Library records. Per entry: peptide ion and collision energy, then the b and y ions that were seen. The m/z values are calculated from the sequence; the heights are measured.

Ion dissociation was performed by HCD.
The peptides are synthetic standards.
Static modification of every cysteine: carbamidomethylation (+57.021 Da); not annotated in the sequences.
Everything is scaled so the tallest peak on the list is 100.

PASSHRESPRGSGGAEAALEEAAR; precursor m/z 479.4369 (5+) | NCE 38
853.404  7 b18++
817.885  22 b17++
782.367  100 b16++
765.364  2 b7
717.845  43 b15++
688.362  17 y6
682.327  17 b14++
616.299  1 y13++
575.278  57 y5
569.272  1 b18+++
553.279  2 b10++
545.593  3 b17+++
521.913  13 b16+++
480.243  4 y9++
478.899  10 b15+++
455.220  3 b14+++
446.236  45 y4
344.685  1 y6++
317.193  31 y3
256.129  1 b3
246.156  12 y2
175.119  27 y1
169.097  10 b2

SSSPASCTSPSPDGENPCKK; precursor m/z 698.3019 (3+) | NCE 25
1044.478  7 y9
959.917  32 y18++
947.425  38 y8
916.401  100 y17++
867.875  19 y16++
832.356  62 y15++
788.840  28 y14++
708.825  22 y13++
658.301  10 y12++
614.785  19 y11++
522.743  18 y9++
262.103  8 b3
175.071  12 b2

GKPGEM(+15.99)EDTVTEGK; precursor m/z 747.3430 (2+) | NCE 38
1308.562  5 y12
1211.510  17 y11
1025.446  7 y9
878.410  12 y8
749.368  12 y7
654.785  81 y12++
645.780  10 b12++
634.341  22 y6
533.293  10 y5
513.226  4 y9++
434.225  54 y4
333.177  23 y3
204.134  100 y2
186.124  47 b2
147.113  22 y1

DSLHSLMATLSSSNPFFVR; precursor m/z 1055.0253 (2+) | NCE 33
1656.841  26 y15
1569.809  20 y14
1456.725  59 y13
1444.674  3 b14
1325.685  77 y12
1254.648  66 y11
1156.567  5 b11
1153.600  40 y10
1040.516  80 y9
956.451  12 b9
953.484  30 y8
897.454  17 y16++
866.452  17 y7
855.403  34 b8
784.366  44 b7
779.420  12 y6
665.377  42 y5
653.325  60 b6
540.241  100 b5
453.209  100 b4
421.256  10 y3
274.187  10 y2
203.066  2 b2
175.119  26 y1

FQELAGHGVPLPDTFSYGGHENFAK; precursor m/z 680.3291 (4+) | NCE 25
1569.697  2 y14
1357.617  1 y12
1256.569  2 y11
1149.605  8 b11
1109.501  7 y10
1022.469  5 y9
968.465  3 y18++
939.955  2 y17++
939.468  23 b9
890.420  64 y16++
859.406  10 y8
858.068  16 b24+++
857.747  14 y24+++
841.894  5 y15++
840.400  6 b8
815.061  84 y23+++
802.384  3 y7
785.366  100 b22+++
785.352  100 y14++
783.378  2 b7
772.047  20 y22+++
745.363  2 y6
736.826  6 y13++
734.352  10 y21+++
731.870  3 b14++
710.673  4 y20+++
691.666  2 y19+++
681.346  52 b13++
679.312  9 y12++
646.320  3 b6
628.788  4 y11++
623.833  1 b12++
608.304  3 y5
593.949  25 y16+++
589.298  2 b5
575.306  11 b11++
555.254  6 y10++
523.904  30 y14+++
518.764  12 b10++
518.261  4 b4
511.738  4 y9++
479.261  3 y4
470.238  28 b9++
430.206  3 y8++
420.704  18 b8++
405.177  10 b3
401.696  1 y7++
392.193  5 b7++
373.185  2 y6++
365.218  1 y3
276.134  56 b2
240.134  1 y4++
218.150  3 y2
147.113  7 y1